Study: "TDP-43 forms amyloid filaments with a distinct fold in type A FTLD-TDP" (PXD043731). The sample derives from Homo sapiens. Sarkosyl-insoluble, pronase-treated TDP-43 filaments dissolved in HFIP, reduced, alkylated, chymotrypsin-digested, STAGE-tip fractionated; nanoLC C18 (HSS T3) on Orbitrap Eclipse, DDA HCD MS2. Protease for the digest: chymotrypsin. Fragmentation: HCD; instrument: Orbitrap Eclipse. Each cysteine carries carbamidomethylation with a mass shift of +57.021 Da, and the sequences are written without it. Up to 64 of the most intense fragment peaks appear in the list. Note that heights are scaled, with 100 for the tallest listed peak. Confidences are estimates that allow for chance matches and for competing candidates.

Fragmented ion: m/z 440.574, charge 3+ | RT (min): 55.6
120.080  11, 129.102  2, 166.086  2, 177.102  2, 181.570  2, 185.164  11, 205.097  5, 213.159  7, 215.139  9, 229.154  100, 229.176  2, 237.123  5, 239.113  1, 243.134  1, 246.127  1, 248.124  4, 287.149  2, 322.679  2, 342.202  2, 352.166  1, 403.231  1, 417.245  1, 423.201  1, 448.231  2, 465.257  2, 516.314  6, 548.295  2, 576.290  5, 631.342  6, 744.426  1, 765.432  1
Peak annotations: 120.08 Imm-F, 243.13 y2-H2O, 287.15 b2-NH3, 417.25 y3, 448.23 b4, 465.26 y8(2+), 516.31 y4, 548.30 a5, 576.29 b5, 631.34 y5, 744.43 y6
Call: FRSGQLDVREL 0.99
Mods: none
Molecular formula: C57H94N18O18
Intensity explained: 20%
Cleavages seen: 6 of 10
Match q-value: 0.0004
Stretches of unproven order: F1-S3, R9-L11